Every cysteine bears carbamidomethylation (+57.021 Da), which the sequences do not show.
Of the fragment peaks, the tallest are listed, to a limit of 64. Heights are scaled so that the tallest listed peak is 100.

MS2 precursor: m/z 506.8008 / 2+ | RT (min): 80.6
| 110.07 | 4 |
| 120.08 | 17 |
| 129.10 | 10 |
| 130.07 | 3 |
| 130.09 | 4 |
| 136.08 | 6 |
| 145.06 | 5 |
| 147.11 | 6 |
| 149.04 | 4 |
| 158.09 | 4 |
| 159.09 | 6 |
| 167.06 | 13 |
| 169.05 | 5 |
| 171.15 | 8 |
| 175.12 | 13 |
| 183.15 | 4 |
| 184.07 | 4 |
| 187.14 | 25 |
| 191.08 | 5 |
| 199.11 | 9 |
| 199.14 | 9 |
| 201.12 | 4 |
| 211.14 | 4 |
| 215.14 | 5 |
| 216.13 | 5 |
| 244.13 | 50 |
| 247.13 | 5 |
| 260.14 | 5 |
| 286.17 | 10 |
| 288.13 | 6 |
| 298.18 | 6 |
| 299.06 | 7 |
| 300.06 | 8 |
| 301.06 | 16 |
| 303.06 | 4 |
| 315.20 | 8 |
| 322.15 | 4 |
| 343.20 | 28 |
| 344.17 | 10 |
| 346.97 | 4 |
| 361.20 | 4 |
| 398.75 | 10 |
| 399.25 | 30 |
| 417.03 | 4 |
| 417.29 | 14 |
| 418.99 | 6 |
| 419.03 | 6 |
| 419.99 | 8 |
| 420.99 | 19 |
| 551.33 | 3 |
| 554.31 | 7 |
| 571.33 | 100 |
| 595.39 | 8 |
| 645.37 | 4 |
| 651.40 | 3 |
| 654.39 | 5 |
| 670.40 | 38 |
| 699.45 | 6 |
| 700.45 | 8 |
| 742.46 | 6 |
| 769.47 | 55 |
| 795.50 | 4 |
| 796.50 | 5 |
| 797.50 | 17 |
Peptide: SGVVVPIWR
Certainty: 99%
Modifications: none
Calculated mass: 1011.5866 Da
Intensity explained: 51%
Cleavages seen: 6 of 8
Protein's organism: Phaffia rhodozyma
Order taken from the database: S1-G2, P6-I7
Peak identities:
b2 145.06
y1-NH3 158.09
immonium W 159.09
int VV-CO 171.15
y1 175.12
int PI-CO 183.15
int VV 199.14
int PI 211.14
a3 216.13
b3 244.13
y4 2+ 286.17
a4 315.20
b4 343.20
y2-NH3 344.17
y2 361.20
y4-NH3 554.31
y4 571.33
y5 670.40
y6 769.47

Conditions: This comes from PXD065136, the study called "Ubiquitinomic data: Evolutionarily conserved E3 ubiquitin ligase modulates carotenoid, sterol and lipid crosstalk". Species: Phaffia rhodozyma. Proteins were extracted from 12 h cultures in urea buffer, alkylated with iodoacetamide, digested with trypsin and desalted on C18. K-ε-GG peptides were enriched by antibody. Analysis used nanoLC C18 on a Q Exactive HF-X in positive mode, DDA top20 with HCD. Experimental condition: strain: CBS 6938; genotype: wild type; material: cells; time: 12 h culture; extract: K-ε-GG ubiquitin remnant peptide enrichment. Digestion enzyme: trypsin. The peptide ions were fragmented by HCD; the mass spectrometer was Q Exactive HF-X.